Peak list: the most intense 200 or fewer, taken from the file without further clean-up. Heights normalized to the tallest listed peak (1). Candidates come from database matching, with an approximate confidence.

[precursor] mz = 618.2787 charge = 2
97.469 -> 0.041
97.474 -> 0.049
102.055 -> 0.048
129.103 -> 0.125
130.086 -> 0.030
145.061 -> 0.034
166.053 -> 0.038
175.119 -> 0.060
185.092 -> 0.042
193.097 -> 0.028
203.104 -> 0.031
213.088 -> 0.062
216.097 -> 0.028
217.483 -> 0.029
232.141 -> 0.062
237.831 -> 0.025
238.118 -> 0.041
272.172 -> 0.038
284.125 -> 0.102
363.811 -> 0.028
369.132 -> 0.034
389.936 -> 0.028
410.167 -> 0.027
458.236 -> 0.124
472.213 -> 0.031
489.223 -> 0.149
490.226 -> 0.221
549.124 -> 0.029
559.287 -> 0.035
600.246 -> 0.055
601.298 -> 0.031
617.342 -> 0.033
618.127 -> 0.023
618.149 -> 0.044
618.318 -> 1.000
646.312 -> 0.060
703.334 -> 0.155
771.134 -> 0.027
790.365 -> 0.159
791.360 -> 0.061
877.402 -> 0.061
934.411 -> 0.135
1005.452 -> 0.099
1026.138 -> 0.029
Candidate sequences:
1) ETAGSSGSTPEGR, confident, 99%
Calculated mass: 1234.5426 Da | Precursor error: +0.2 ppm | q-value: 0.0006 | Source protein: Spermatogenesis-defective protein 39 homolog (Vipas39, Q8BGQ1) | Order not fixed by the main ion series: E1-T2, P10-E11
Marked peaks: y1 (175.119), y2 (232.141), y4 (458.236), y5 (559.287), y6 (646.312), y7 (703.334), y8 (790.365), y9 (877.402), y10 (934.411), y11 (1005.452), b2-18 (213.088), b3-18 (284.125), a1 (102.055), a2 (203.104), int(GS) (145.061), int(AGS) (216.097)

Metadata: The sample originates from Mus musculus. The sample: genotype: wild type. Cleaved with trypsin. Instrument: Q Exactive Plus, HCD.